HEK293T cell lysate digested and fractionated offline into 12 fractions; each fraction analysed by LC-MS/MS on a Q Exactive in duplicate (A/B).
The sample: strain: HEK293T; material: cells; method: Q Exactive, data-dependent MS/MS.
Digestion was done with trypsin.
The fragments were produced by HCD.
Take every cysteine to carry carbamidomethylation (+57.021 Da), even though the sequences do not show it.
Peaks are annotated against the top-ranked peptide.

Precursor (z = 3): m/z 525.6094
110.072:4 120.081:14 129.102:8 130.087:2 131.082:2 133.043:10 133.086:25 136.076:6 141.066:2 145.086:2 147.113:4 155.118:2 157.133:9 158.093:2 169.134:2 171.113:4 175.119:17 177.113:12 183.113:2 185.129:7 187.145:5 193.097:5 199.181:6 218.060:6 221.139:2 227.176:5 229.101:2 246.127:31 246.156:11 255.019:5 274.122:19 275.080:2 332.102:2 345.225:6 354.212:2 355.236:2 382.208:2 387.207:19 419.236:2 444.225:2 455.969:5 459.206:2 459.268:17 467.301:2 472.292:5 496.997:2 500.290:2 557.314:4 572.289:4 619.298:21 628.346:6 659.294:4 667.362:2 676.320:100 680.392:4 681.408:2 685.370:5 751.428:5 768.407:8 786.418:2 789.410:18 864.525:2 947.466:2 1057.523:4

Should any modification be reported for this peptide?
Nope.

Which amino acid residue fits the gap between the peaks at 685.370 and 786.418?
The gap equals 101.048 and corresponds to threonine (T), which has a residue mass of 101.048.

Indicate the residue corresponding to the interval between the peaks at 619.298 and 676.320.
The spacing comes out at 57.022. That corresponds to glycine (G), residue mass 57.021.

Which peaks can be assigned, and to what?
676.320 = y6, 246.127 = a2, 619.298 = y5, 274.122 = b2, 387.207 = b3, 789.410 = y7, 459.268 = y4, 175.119 = y1, 246.156 = y2, 133.043 = a1, 768.407 = b8-H2O, 345.225 = y3, 199.181 = internal LL-CO, 218.060 = internal GC, 628.346 = b6, 685.370 = b7, 472.292 = a4, 227.176 = internal LL, 557.314 = b5, 659.294 = y6-NH3, 1057.523 = y11-H2O, 171.113 = internal LG, 332.102 = internal GCN, 500.290 = b4, 947.466 = y9, 275.080 = internal CN, 158.093 = y1-NH3, 667.362 = b7-H2O, 786.418 = b8, 355.236 = internal LLGA

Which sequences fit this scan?
CLLLGAGTLGCNVAR
ID confidence: confident

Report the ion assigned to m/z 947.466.
The signal at m/z 947.466 corresponds to y9, namely the last 9 residues (GTLGCNVAR), charge 1+.

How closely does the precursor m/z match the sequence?
The calculated m/z is 525.6096, so the error is -0.3 ppm.

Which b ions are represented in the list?
b2, b3, b4, b5, b6, b7 and b8.